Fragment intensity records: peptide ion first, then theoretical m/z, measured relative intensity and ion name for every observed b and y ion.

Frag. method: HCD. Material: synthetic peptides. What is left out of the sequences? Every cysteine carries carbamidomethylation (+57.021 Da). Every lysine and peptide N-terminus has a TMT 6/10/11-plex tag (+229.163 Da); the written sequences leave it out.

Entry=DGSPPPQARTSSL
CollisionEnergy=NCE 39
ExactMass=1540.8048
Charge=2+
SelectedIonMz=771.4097
219.134  5 <y_2>,
345.197  59 <b_1>,
402.219  21 <b_2>,
478.762  10 <y_9 2+>,
489.251  100 <b_3>,
568.307  14 <b_9 2+>,
586.303  9 <b_4>,
859.463  13 <y_8>,
908.468  9 <b_7>,
956.516  20 <y_9>,
1053.569  48 <y_10>,
1197.622  34 <y_12>
END

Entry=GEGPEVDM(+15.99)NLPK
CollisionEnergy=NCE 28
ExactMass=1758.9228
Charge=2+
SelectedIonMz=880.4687
287.192  5 <b_1>,
376.276  5 <y_1>,
416.234  26 <b_2>,
473.256  11 <b_3>,
473.328  100 <y_2>,
570.308  1 <b_4>,
586.413  10 <y_3>,
672.855  2 <y_10 2+>,
699.351  15 <b_5>,
700.456  4 <y_4>,
798.419  15 <b_6>,
847.491  19 <y_5>,
913.446  38 <b_7>,
962.518  5 <y_6>,
1060.482  2 <b_8>,
1061.586  3 <y_7>,
1174.525  5 <b_9>,
1287.609  12 <b_10>,
1344.703  3 <y_10>
END

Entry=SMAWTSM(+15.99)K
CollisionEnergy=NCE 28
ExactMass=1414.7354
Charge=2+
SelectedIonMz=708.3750
317.202  100 <b_1>,
376.276  50 <y_1>,
448.243  100 <b_2>,
519.280  100 <b_3>,
705.359  50 <b_4>
END

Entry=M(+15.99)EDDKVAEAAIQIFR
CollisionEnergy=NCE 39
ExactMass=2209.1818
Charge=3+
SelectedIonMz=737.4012
175.119  92 <y_1>,
322.187  17 <y_2>,
377.206  4 <b_1>,
435.271  8 <y_3>,
547.284  12 <b_5 2+>,
563.330  12 <y_4>,
596.818  8 <b_6 2+>,
621.275  8 <b_3>,
632.336  4 <b_7 2+>,
676.414  8 <y_5>,
696.858  12 <b_8 2+>,
732.376  25 <b_9 2+>,
737.951  100 <y_11 2+>,
747.451  12 <y_6>,
767.895  21 <b_10 2+>,
795.464  42 <y_12 2+>,
818.488  29 <y_7>,
824.437  8 <b_11 2+>,
852.978  12 <y_13 2+>,
917.499  17 <y_14 2+>,
945.008  4 <b_13 2+>,
947.531  12 <y_8>,
1018.568  29 <y_9>,
1117.636  8 <y_10>
END

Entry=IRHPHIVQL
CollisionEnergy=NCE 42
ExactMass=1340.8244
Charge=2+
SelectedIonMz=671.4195
132.102  2 <y_1>,
260.160  3 <y_2>,
343.254  4 <b_1>,
359.229  1 <y_3>,
367.237  8 <b_4 2+>,
435.767  100 <b_5 2+>,
492.309  31 <b_6 2+>,
499.355  18 <b_2>,
541.843  10 <b_7 2+>,
605.872  2 <b_8 2+>,
636.414  8 <b_3>,
706.425  2 <y_6>,
733.467  2 <b_4>,
870.526  10 <b_5>,
983.610  2 <b_6>,
999.585  1 <y_8>
END

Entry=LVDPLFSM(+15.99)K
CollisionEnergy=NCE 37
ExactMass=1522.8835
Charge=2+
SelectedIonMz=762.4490
343.254  33 <b_1>,
376.276  13 <y_1>,
442.323  18 <b_2>,
523.311  1 <y_2>,
557.350  100 <b_3>,
610.343  4 <y_3>,
654.402  3 <b_4>,
757.412  3 <y_4>,
767.486  8 <b_5>,
870.496  1 <y_5>,
914.555  6 <b_6>,
967.548  15 <y_6>,
1001.587  4 <b_7>,
1082.575  2 <y_7>,
1181.644  3 <y_8>
END

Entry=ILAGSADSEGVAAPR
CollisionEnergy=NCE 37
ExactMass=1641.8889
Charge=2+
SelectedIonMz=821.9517
175.119  15 <y_1>,
272.172  23 <y_2>,
343.209  8 <y_3>,
343.254  100 <b_1>,
414.246  8 <y_4>,
456.338  54 <b_2>,
513.314  2 <y_5>,
527.375  30 <b_3>,
570.336  40 <y_6>,
584.397  12 <b_4>,
671.429  14 <b_5>,
699.378  5 <y_7>,
742.466  7 <b_6>,
786.410  91 <y_8>,
857.493  36 <b_7>,
901.437  10 <y_9>,
944.525  9 <b_8>,
972.474  10 <y_10>,
1059.506  9 <y_11>,
1073.568  12 <b_9>,
1116.528  37 <y_12>,
1130.589  29 <b_10>,
1187.565  51 <y_13>,
1229.657  10 <b_11>,
1300.649  81 <y_14>,
1371.732  4 <b_13>
END